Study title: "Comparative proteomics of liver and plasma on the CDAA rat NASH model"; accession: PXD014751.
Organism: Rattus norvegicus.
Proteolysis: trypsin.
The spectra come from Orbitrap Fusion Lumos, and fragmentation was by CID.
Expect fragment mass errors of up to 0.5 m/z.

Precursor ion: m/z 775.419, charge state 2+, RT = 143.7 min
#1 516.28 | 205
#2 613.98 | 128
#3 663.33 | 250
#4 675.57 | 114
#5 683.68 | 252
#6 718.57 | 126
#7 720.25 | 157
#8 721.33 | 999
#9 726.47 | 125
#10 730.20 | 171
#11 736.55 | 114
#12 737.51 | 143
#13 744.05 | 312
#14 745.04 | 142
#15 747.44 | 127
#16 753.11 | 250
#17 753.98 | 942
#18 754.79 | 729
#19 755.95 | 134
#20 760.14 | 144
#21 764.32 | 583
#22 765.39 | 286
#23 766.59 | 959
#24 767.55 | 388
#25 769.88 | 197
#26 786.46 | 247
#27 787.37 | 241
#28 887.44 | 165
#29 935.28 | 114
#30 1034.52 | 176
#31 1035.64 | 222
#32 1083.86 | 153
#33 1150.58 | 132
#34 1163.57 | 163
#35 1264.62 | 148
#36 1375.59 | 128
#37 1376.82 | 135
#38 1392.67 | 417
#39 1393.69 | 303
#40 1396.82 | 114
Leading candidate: [TMT6plex]-GTQFTPC[Carbamidomethyl]QLLR, 70%
Fragment assignments: 516.28 is b3; 663.33 is b4; 747.44 is b5-NH3; 764.32 is b5; 765.39 is b5+i; 766.59 is prec-H2O^2; 786.46 is y6; 887.44 is y7; 1034.52 is y8; 1375.59 is b10